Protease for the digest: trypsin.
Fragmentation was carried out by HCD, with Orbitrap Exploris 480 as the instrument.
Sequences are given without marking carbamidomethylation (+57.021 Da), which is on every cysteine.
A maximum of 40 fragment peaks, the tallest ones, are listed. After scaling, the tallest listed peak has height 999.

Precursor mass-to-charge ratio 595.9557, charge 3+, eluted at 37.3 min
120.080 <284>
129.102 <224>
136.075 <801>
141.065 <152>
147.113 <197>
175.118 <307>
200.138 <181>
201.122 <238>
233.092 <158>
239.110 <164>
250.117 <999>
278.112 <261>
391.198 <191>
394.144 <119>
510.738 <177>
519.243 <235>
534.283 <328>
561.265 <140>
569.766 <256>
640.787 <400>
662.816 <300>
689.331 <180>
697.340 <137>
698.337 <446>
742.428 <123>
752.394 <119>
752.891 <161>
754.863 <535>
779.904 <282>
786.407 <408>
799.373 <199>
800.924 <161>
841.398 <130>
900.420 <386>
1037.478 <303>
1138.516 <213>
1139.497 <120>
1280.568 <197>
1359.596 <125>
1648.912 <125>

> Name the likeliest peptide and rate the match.
NYLASVTHTNEFYAR, 0.99

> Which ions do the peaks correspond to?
{"y1": 175.118, "y6": 799.373, "y7": 900.420, "y8": 1037.478, "y8++": 519.243, "y9": 1138.516, "y9++": 569.766, "y11++": 662.816, "y12++": 698.337, "b2": 278.112, "b3": 391.198, "b12++": 689.331, "a2": 250.117, "int VT": 201.122, "immonium F": 120.080, "immonium Y": 136.075}

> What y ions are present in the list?
y1, y6, y7, y8, y9, y11 and y12.

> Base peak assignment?
m/z 250.117 is labelled a2, which refers to the first 2 residues (NY), charge 1+, minus CO.

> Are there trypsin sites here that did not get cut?
No missed cleavages.

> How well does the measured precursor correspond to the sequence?
The m/z calculates to 595.9567, so the error is -1.6 ppm.